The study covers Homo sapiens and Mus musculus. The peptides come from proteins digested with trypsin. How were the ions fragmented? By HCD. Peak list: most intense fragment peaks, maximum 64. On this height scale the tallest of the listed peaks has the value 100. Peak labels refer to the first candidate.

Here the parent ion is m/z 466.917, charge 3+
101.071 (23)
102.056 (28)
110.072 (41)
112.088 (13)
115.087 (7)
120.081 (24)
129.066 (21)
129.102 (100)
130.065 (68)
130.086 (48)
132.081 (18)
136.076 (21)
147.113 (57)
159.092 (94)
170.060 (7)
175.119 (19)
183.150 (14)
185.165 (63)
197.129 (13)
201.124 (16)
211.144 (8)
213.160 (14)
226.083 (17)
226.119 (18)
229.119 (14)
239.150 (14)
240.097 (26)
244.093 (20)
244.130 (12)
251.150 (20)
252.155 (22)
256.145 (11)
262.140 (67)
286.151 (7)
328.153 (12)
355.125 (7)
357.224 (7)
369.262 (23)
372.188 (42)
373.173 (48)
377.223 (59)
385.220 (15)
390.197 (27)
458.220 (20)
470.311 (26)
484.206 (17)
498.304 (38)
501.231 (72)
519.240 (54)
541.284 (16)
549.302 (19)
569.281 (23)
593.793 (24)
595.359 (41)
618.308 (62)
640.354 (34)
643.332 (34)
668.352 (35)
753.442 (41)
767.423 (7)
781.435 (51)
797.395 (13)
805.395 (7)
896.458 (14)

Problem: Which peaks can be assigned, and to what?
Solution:
- 147.113: y1 +K
- 262.140: y2 +D
- 390.197: y3 +Q
- 519.240: y4 +E
- 618.308: y5 +V
- 593.793: y9++
- 643.332: y10++ +V
- 213.160: b2 +IV
- 369.262: b3 +R
- 498.304: b4 +E
- 595.359: b5 +P
- 781.435: b6 +W
- 129.102: y1-H2O
- 130.086: y1-NH3
- 244.130: y2-H2O
- 372.188: y3-H2O
- 373.173: y3-NH3
- 501.231: y4-H2O
- 185.165: a2
- 470.311: a4
- 753.442: a6
- 201.124: internal VE-CO
- 229.119: internal VE
- 244.093: internal QD
- 286.151: internal RE
- 385.220: internal VRE
- 569.281: internal REPW
- 101.071: Imm-Q
- 102.056: Imm-E
- 112.088: Imm-R-NH3
- 159.092: Imm-W

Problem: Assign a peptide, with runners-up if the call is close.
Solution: IVREPWVEQDK
Conf.: very high, 99%

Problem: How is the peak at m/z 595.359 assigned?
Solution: m/z 595.359 represents b5, namely the first 5 residues (IVREP), charge 1+.

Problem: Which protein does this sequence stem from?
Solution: 4-hydroxyphenylpyruvate dioxygenase (Hpd, P49429, Mus musculus), residues 117 to 127.

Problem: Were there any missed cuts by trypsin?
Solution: missed=1; after R3.

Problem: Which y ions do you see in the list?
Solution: y1, y2, y3, y4, y5, y9 and y10.